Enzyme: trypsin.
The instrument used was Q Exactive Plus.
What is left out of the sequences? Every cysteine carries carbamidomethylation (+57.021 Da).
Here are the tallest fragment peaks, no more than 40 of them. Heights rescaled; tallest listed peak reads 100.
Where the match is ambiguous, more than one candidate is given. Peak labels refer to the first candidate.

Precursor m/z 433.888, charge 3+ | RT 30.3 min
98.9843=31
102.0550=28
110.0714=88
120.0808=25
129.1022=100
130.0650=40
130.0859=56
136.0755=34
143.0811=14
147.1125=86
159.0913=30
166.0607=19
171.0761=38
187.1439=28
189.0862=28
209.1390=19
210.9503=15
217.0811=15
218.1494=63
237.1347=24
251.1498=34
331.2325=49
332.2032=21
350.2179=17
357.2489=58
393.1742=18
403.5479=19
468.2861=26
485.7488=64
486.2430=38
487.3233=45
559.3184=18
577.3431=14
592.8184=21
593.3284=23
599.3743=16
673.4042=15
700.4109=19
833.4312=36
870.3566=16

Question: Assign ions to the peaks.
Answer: y1 (147.1125); y2 (218.1494); y3 (331.2325); y5 (487.3233); y6 (673.4042); y7 (833.4312); y8(2+) (485.7488); y10(2+) (592.8184); b2 (217.0811); b7 (870.3566); y1-18 (129.1022); y1-17 (130.0859); a2 (189.0862); internal IH (251.1498); imm H (110.0714); imm W (159.0913)

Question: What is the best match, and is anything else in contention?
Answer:
1. N(+0.98)TIHCWGVIAK	very strong

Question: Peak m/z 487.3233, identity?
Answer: The ion y5 accounts for m/z 487.3233: the last 5 residues (GVIAK), charge 1+.